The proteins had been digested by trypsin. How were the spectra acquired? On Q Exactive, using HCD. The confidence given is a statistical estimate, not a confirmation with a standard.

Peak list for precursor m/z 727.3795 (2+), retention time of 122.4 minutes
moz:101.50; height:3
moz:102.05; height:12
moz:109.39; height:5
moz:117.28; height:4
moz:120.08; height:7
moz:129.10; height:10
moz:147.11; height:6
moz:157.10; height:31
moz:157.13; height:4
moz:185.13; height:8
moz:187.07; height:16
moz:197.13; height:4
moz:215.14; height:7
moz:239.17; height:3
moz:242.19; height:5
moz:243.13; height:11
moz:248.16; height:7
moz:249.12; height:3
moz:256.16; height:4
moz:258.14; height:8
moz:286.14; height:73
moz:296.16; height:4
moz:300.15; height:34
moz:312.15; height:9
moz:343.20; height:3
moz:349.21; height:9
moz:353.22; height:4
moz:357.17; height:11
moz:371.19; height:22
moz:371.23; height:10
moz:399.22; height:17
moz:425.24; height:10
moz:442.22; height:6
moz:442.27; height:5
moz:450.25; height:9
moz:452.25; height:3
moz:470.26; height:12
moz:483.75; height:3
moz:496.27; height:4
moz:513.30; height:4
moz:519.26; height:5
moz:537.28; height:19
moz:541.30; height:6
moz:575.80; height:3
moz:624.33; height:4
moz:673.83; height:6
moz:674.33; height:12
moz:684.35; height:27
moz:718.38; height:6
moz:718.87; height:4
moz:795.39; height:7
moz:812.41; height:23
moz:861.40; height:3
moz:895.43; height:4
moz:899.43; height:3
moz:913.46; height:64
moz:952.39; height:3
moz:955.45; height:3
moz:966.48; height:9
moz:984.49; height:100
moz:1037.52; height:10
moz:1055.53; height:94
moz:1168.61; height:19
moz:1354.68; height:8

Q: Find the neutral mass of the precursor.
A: Result 1452.744 Da; calc: (m/z − 1.00728) × 2.

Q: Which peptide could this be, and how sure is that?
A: VGELAATQFSTTTK (99%)

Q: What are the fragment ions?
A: 102.05 immonium E, 120.08 immonium F, 129.10 a2+, 147.11 y1+, 157.10 b2+, 157.13 int(LA-CO), 185.13 int(LA), 187.07 int(GE), 215.14 int(EL-CO), 243.13 int(EL), 248.16 y2+, 256.16 int(LAA), 258.14 a3+, 286.14 b3+, 300.15 int(GEL), 349.21 y3+, 371.19 int(GELA), 371.23 a4+, 399.22 b4+, 442.27 a5+, 450.25 y4+, 452.25 b5-H2O+, 470.26 b5+, 483.75 y9-H2O++, 513.30 a6+, 519.26 y10-H2O++, 537.28 y5+, 541.30 b6+, 575.80 y11-H2O++, 624.33 b7-H2O+, 684.35 y6+, 718.38 precursor-H2O++, 718.87 precursor-NH3++, 795.39 y7-NH3+, 812.41 y7+, 913.46 y8+, 966.48 y9-H2O+, 984.49 y9+, 1037.52 y10-H2O+, 1055.53 y10+, 1168.61 y11+, 1354.68 y13+

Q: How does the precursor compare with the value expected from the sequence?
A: The m/z calculates to 727.3803, so the error is -1.1 ppm.

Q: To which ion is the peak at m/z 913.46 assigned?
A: The ion observed at m/z 913.46 is y8+. It represents the last 8 residues (TQFSTTTK), charge 1+.

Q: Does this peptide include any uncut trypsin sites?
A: None present.